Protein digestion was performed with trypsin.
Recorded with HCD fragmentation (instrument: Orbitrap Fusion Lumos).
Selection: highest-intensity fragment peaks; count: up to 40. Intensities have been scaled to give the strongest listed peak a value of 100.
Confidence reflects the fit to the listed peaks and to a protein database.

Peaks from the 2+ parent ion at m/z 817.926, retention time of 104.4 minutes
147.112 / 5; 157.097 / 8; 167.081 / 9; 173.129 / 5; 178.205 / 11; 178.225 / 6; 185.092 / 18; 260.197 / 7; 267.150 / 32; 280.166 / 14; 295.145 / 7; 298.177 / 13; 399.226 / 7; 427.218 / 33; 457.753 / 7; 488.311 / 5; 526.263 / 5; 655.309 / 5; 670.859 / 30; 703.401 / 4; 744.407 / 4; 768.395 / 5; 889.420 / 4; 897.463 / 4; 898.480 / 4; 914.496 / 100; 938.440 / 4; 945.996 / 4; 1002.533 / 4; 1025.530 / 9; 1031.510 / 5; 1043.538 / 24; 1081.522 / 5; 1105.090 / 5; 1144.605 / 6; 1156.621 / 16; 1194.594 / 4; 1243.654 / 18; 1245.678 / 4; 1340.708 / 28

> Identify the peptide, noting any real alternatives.
1. FFPSLEPNSQVELK - high

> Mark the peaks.
147.112 = y1+ | 157.097 = int. PS-CO | 167.081 = int. PS-H2O | 185.092 = int. PS | 260.197 = y2+ | 267.150 = a2+ | 280.166 = int. PSL-H2O | 295.145 = b2+ | 298.177 = int. PSL | 427.218 = int. PSLE | 457.753 = y8++ | 488.311 = y4+ | 526.263 = int. PNSQV | 655.309 = int. PNSQVE | 670.859 = y12++ | 703.401 = y6+ | 897.463 = y8-NH3+ | 914.496 = y8+ | 1025.530 = y9-H2O+ | 1043.538 = y9+ | 1156.621 = y10+ | 1243.654 = y11+ | 1340.708 = y12+

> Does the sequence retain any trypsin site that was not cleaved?
Zero missed sites.